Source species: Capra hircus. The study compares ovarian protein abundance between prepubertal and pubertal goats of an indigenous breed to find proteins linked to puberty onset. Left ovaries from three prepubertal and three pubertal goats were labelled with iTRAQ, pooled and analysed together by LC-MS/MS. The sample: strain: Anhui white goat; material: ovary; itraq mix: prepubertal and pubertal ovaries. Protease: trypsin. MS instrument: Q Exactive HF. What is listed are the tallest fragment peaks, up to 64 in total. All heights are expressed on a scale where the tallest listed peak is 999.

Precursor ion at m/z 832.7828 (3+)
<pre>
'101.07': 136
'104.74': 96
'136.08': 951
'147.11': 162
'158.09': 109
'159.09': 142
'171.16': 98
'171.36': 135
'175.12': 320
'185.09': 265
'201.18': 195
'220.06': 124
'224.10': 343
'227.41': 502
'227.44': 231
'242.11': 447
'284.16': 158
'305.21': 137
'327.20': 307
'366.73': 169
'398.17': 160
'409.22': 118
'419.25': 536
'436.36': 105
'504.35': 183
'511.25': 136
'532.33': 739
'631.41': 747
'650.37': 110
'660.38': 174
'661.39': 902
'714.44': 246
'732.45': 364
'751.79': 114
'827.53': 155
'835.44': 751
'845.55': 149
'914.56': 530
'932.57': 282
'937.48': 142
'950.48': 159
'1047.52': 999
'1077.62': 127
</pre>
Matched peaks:
y1: 175.12
y3: 409.22
y5: 650.37
y7: 835.44
y8: 950.48
y9: 1047.52
b1: 419.25
b2: 532.33
b3: 631.41
b4: 732.45
b5: 845.55
b6: 932.57
y1-NH3: 158.09
b4-H2O: 714.44
b5-H2O: 827.53
b6-H2O: 914.56
b7-H2O: 1077.62
a2: 504.35
int. PS: 185.09
int. PSG-H2O: 224.10
int. PSG: 242.11
int. PDGQ: 398.17
int. PDGQL: 511.25
Imm-Q: 101.07
Imm-Y: 136.08
cleaved tag: 305.21
Interpretation: (+304.21)-NLVTISYPSGIPDGQLQAYR
Estimated probability: 0.99
Formula: C105[13C]7H178N29[15N]O34
Backbone bonds with an ion: 12 of 19
Taxon: Capra hircus